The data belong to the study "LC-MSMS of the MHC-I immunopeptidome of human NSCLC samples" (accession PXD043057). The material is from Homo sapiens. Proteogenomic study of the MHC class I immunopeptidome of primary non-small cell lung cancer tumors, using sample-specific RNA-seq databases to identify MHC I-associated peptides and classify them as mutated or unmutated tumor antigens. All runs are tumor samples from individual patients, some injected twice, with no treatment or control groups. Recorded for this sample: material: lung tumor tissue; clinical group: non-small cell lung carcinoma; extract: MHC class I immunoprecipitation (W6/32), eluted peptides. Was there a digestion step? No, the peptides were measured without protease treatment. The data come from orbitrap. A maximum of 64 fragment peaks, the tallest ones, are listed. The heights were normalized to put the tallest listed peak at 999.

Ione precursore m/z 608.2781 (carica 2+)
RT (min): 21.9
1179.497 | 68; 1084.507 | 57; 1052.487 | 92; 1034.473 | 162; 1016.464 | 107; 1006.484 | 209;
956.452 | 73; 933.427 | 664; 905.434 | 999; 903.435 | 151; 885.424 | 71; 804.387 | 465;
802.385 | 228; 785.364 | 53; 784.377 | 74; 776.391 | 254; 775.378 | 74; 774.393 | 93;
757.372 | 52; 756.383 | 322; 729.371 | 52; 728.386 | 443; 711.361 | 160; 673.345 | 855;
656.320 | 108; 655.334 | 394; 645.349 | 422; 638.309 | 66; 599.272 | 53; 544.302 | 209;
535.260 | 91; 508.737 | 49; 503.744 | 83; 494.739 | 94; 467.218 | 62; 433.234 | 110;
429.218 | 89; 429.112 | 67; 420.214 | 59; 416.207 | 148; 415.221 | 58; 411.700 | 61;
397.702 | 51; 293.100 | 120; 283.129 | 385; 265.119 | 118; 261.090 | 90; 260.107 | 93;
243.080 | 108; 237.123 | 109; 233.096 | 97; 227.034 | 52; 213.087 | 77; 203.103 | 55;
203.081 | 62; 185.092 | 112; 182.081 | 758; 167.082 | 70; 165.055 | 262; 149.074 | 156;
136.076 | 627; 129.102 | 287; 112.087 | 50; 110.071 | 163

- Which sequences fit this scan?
  MQRKEMETY (0.99)

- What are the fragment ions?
  * 182.081 = y1
* 283.129 = y2
* 956.452 = y7
* 1084.507 = y8
* 260.107 = b2
* 416.207 = b3
* 544.302 = b4
* 673.345 = b5
* 804.387 = b6
* 933.427 = b7
* 467.218 = b7(2+)
* 1034.473 = b8
* 265.119 = y2-H2O
* 243.080 = b2-NH3
* 655.334 = b5-H2O
* 656.320 = b5-NH3
* 1016.464 = b8-H2O
* 508.737 = b8-H2O(2+)
* 645.349 = a5
* 776.391 = a6
* 905.434 = a7
* 1006.484 = a8
* 599.272 = parent-H2O(2+)
* 233.096 = EM-CO internal
* 261.090 = EM internal
* 112.087 = R-NH3 immonium
* 136.076 = Y immonium

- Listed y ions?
  y1, y2, y7 and y8.

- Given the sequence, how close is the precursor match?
  The computed m/z is 608.2785; the error is therefore -0.6 ppm.